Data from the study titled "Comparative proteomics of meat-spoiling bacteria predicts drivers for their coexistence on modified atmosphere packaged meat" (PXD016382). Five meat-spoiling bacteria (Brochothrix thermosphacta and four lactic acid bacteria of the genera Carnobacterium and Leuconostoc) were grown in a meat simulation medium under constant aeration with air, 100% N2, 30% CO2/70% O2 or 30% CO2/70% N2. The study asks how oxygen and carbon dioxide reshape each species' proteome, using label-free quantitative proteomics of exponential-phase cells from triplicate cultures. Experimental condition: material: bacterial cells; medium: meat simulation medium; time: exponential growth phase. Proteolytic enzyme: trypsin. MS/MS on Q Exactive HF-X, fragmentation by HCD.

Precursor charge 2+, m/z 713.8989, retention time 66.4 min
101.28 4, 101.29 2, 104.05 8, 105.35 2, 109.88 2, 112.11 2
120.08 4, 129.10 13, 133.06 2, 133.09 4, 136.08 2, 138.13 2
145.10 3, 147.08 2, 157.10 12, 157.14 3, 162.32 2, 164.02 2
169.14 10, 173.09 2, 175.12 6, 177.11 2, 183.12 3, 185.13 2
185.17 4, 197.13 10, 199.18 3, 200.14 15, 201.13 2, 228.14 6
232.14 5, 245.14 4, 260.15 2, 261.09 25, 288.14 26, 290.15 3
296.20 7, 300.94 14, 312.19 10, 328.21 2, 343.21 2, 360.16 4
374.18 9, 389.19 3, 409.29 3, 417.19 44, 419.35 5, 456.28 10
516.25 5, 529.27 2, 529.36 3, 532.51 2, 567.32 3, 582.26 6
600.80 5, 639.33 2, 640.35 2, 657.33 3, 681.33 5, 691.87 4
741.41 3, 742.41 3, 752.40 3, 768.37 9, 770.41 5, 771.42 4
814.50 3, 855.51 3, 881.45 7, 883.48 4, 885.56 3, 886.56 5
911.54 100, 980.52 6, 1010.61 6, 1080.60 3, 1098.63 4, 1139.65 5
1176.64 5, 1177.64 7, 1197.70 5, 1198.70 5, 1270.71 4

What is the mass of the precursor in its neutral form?
First m/z − 1.00728, then × 2: 1425.783 Da.

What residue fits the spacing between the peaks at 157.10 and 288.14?
For a gap of 131.04, the match is methionine (M), with residue mass 131.04.

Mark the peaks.
* 175.12 = y1 +R
* 232.14 = y2 +G
* 529.36 = y5 +ALI
* 814.50 = y8 +VGE
* 911.54 = y9 +P
* 456.28 = y9^2
* 1010.61 = y10 +V
* 1139.65 = y11 +E
* 1270.71 = y12 +M
* 157.10 = b1 +(carb)-I
* 288.14 = b2 +M
* 417.19 = b3 +E
* 516.25 = b4 +V
* 1177.64 = b11-H2O
* 129.10 = a1
* 260.15 = a2
* 389.19 = a3
* 157.14 = AL-CO internal
* 169.14 = VP-CO internal
* 185.13 = AL internal
* 197.13 = VP internal
* 261.09 = ME internal
* 296.20 = VPV internal
* 360.16 = MEV internal
* 567.32 = PVGEAL internal
* 104.05 = imm(M)

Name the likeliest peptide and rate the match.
{"(carb)-IMEVPVGEALIGR": 0.90}

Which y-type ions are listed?
y1, y2, y5, y8, y9, y10, y11 and y12.

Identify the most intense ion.
The signal at m/z 911.54 corresponds to y9, namely the last 9 residues (PVGEALIGR), charge 1+.

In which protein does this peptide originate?
ATP synthase subunit alpha (atpA, A0A2R7ZYM2, Carnobacterium divergens), residues 94 to 106 (shared; other genes: 1).